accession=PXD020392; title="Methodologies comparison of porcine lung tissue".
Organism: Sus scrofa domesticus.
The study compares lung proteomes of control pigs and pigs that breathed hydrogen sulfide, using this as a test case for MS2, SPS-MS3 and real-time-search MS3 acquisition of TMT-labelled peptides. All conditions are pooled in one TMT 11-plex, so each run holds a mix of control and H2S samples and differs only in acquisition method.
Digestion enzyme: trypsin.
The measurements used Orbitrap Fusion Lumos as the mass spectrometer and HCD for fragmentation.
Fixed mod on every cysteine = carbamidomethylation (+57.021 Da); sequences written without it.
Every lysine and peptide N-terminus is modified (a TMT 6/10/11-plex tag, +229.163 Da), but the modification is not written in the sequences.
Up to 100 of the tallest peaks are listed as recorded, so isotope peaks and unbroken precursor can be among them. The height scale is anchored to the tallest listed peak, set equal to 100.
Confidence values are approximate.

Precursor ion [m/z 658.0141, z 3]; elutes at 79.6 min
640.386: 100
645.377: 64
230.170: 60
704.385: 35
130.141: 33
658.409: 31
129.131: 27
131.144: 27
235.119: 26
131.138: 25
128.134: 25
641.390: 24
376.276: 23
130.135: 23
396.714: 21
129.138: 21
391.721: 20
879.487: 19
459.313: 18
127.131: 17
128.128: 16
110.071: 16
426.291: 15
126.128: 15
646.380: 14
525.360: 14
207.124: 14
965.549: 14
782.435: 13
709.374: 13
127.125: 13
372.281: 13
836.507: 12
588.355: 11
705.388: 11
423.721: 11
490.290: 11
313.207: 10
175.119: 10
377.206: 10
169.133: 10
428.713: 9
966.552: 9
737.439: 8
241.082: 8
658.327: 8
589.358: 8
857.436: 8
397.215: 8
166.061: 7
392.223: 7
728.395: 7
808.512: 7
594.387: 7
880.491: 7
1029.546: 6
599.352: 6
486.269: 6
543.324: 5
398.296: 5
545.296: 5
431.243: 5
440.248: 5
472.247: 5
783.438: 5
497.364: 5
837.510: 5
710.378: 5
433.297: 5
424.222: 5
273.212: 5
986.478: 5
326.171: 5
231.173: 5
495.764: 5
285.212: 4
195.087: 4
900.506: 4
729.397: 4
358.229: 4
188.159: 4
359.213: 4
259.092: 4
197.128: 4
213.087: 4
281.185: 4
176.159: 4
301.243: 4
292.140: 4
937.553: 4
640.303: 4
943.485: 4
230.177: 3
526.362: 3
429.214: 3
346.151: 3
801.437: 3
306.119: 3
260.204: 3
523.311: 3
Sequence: M(+15.99)IVDPVEPHGEM(+15.99)K
Estimated confidence: 99%
Next best: none close
PTMs: oxidation on M1 and oxidation on M12
Elemental formula: C80[13C]8H144N18[15N]2O26S2
Monoisotopic mass: 1971.0211 Da
Precursor error: -0.3 ppm
Intensity explained: 72%
Cleavages seen: 10 of 12
Observed mass: 1971.020 Da
Marked peaks: imm. H = 110.071, tag reporter = 126.128, tag reporter = 127.125, tag reporter = 127.131, tag reporter = 128.128, tag reporter = 128.134, tag reporter = 129.131, tag reporter = 129.138, tag reporter = 130.135, tag reporter = 130.141, tag reporter = 131.138, tag reporter = 131.144, intact tag = 230.170, intact tag 13C = 231.173, y1 = 376.276, b1 = 377.206, y5-CH4SO 2+ = 391.721, y5-CH4SO 2+ 13C = 392.223, y5 2+ = 423.721, y5 2+ 13C = 424.222, b2-CH4SO = 426.291, y6-CH4SO 2+ = 440.248, y2-CH4SO = 459.313, y6 2+ = 472.247, b2 = 490.290, y2 = 523.311, b3-CH4SO = 525.360, b3-CH4SO 13C = 526.362, y3-CH4SO = 588.355, y3-CH4SO 13C = 589.358, b4-CH4SO = 640.386, b4-CH4SO 13C = 641.390, y4-CH4SO = 645.377, y4-CH4SO 13C = 646.380, b4 = 704.385, b4 13C = 705.388, y4 = 709.374, y4 13C = 710.378, b5-CH4SO = 737.439, y5-CH4SO = 782.435, y5-CH4SO 13C = 783.438, b5 = 801.437, b6-CH4SO = 836.507, b6-CH4SO 13C = 837.510, y6-CH4SO = 879.487, y6-CH4SO 13C = 880.491, b6 = 900.506, y6 = 943.485, b7-CH4SO = 965.549, b7-CH4SO 13C = 966.552, b7 = 1029.546